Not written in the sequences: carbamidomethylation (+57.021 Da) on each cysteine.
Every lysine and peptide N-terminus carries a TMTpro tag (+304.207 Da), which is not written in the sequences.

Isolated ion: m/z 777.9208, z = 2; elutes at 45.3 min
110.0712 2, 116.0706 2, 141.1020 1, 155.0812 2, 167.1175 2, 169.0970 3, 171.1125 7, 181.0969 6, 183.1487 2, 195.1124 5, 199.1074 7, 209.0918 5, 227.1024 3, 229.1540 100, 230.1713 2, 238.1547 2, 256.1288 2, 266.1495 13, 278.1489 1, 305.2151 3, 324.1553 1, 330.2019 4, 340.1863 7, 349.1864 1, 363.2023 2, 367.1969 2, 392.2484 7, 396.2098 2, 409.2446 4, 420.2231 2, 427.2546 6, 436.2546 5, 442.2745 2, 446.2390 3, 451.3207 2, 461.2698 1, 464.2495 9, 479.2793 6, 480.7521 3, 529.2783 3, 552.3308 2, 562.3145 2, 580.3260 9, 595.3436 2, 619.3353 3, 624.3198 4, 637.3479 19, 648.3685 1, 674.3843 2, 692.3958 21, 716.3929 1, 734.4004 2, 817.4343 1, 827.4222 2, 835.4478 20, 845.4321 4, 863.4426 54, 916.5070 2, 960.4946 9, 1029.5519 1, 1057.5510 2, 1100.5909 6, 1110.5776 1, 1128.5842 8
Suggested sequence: SSTGPEPPAPTPL
Conf.: 99%
Modifications: only the fixed ones | Chemical formula: C63[13C]7H112N14[15N]2O23 | Cleavages seen: 11 of 12 | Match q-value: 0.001 | Protein: Serine/arginine repetitive matrix protein 2 (SRRM2, Q9UQ35) | Position in protein: 357-369
Fragment annotation:
ion	m/z
int PA-CO	141.1020
int GP	155.0812
int PP-CO	167.1175
int PA	169.0970
int PT-CO	171.1125
int PT-H2O	181.0969
int PP	195.1124
int PT	199.1074
int PE-H2O	209.0918
int PE	227.1024
y2	229.1540
int TGP	256.1288
int PPA	266.1495
tag ion	305.2151
int PEP	324.1553
y3	330.2019
int PPAP	363.2023
int PAPT	367.1969
b1	392.2484
y4-H2O	409.2446
y4	427.2546
b2-H2O	461.2698
int PPAPT	464.2495
b2	479.2793
a3	552.3308
b3-H2O	562.3145
b3	580.3260
y6	595.3436
b4-H2O	619.3353
b4	637.3479
y7-H2O	674.3843
y7	692.3958
b5-H2O	716.3929
b5	734.4004
a6	835.4478
b6-H2O	845.4321
b6	863.4426
b7	960.4946
a8	1029.5519
b8	1057.5510
a9	1100.5909
b9-H2O	1110.5776
b9	1128.5842

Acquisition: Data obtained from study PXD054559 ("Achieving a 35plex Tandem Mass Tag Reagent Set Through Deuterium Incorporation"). The sample is from Homo sapiens. The enzyme used for digestion was trypsin. Acquired with HCD fragmentation.